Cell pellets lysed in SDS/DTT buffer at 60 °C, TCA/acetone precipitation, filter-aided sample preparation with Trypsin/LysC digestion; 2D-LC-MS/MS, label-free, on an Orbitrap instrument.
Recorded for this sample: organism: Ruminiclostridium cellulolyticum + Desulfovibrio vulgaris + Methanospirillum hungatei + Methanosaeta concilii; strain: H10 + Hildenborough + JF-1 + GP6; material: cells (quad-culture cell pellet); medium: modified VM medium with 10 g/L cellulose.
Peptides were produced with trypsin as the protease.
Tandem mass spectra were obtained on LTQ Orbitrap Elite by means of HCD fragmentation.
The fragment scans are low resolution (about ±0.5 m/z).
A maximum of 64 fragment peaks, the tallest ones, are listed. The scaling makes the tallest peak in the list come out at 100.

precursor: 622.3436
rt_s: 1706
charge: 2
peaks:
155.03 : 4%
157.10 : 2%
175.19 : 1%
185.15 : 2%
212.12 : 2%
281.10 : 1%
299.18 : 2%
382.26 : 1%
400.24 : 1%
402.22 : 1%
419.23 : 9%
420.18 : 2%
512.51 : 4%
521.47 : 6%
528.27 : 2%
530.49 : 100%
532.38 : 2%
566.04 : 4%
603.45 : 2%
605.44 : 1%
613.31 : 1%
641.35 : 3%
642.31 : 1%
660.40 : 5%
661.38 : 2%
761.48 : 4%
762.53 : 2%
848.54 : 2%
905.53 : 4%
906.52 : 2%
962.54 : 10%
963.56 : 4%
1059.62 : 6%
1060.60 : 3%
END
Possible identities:
#1 LAPGGSTGAIPFR [0.99]
Modified residues: none
Elemental formula: C56H90N16O16
Mass error: +0.5 ppm
Share of listed intensity explained: 88%
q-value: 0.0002
Protein: cellulase (Ccel_1648, B8I2K6)
Organism: Ruminiclostridium cellulolyticum
Precursor neutral mass: 1242.673 Da
What each peak is: 530.49 [y11++]; 962.54 [y10]; 419.23 [y3]; 1059.62 [y11]; 521.47 [y11-H2O++]; 660.40 [y6]; 566.04 [y12++]; 761.48 [y7]; 963.56 [y10 M+1]; 905.53 [y9]; 641.35 [b8]; 1060.60 [y11 M+1]; 420.18 [y3 M+1]; 848.54 [y8]; 532.38 [y4]; 185.15 [b2]; 906.52 [y9 M+1]; 661.38 [y6 M+1]; 762.53 [y7 M+1]; 603.45 [y5]; 175.19 [y1]